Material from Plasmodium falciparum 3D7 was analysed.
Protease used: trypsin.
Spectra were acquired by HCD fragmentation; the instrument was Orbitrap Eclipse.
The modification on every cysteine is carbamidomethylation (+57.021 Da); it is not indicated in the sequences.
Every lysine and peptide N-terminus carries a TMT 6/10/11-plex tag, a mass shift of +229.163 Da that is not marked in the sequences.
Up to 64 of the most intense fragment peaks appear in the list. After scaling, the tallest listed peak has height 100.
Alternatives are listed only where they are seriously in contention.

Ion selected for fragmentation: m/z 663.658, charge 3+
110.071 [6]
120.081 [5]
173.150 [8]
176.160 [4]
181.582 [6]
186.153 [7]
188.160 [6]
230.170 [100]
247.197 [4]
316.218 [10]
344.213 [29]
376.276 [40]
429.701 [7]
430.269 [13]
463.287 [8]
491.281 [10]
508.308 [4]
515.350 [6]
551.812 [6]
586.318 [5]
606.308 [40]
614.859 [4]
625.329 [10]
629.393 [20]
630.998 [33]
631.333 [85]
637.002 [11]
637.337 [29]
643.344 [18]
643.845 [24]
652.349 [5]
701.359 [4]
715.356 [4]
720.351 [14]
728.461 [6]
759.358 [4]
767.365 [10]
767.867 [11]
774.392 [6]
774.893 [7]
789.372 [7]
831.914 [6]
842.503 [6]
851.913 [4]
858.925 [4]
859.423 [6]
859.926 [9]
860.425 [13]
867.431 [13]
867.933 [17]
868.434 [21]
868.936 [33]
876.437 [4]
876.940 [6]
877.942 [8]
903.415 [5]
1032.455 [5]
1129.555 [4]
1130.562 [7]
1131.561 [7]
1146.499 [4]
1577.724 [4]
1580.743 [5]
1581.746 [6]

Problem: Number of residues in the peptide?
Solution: The peptide is 12 residues long.

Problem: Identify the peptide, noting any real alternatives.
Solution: {"NFDNS[Phospho]NENVNRK": "99%"}

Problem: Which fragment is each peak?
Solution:
tag ion: 230.170
b3: 606.308
y1: 376.276
parent-H3PO4+++: 630.998
b1: 344.213
y9-H3PO4++ M+1: 643.845
y3-NH3: 629.393
y9-H3PO4++: 643.344
b4: 720.351
y5++: 430.269
b2: 491.281
a1: 316.218
a2: 463.287
y11-H3PO4++ M+1: 774.893
b5-H3PO4: 789.372
y2-NH3: 515.350
y7++: 551.812
y4-NH3: 728.461
y5-NH3: 842.503
y11-H3PO4++: 774.392
b6-H3PO4: 903.415
imm F: 120.081
y8-H3PO4++: 586.318
b7-H3PO4: 1032.455
b8-H3PO4: 1146.499

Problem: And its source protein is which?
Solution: Uncharacterized protein (PF3D7_0625200, C6KT88), residues 88 to 99.